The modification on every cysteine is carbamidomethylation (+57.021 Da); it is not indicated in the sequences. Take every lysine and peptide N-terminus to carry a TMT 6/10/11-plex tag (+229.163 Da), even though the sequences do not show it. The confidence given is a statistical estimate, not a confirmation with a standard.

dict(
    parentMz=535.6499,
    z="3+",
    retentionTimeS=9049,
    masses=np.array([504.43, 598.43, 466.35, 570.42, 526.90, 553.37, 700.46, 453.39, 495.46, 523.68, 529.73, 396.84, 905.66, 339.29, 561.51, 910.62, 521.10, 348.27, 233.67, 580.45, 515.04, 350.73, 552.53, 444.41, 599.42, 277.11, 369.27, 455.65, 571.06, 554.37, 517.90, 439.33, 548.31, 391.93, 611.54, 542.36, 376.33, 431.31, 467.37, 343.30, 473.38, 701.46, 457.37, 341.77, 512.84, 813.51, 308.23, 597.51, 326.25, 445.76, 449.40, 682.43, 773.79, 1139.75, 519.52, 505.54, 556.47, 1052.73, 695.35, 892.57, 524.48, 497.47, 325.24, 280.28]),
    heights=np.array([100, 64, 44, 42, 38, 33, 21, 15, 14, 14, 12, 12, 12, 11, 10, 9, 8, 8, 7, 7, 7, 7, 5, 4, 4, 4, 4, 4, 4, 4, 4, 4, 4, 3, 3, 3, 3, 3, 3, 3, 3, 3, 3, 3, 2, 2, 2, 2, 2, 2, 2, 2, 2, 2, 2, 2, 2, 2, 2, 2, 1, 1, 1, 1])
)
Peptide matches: {"LPGTPPLFSPPPR": 0.99}
Chemical formula: C74[13C]4H122N17[15N]O18; Precursor error: -0.6 ppm; Explained intensity: 80%; Backbone bonds with an ion: 8 of 12; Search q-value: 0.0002; Organism: Homo sapiens; Observed mass: 1603.928 Da; Order taken from the database: P2-T4, P11-R13
Labelled peaks:
mz,ion
233.67,y4^2
341.77,y6-18^2
343.30,b1
350.73,y6^2
369.27,y3
396.84,b6^2
444.41,b7-18^2
449.40,y4-17
453.39,b7^2
466.35,y4
467.37,y4+i
495.46,y9-18^2
504.43,y9^2
517.90,b8-18^2
526.90,b8^2
529.73,p-18^3
553.37,y5
554.37,y5+i
561.51,b9-18^2
570.42,b9^2
580.45,b4-18
598.43,b4
599.42,b4+i
700.46,y6
701.46,y6+i
813.51,y7
905.66,b7
910.62,y8
1052.73,b8
1139.75,b9

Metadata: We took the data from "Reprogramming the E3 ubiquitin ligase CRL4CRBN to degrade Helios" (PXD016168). The sample under study is from Homo sapiens. Proteins were proteolysed with trypsin. Instrument and fragmentation method: Orbitrap Fusion Lumos, CID. Expect fragment mass errors of up to 0.5 m/z.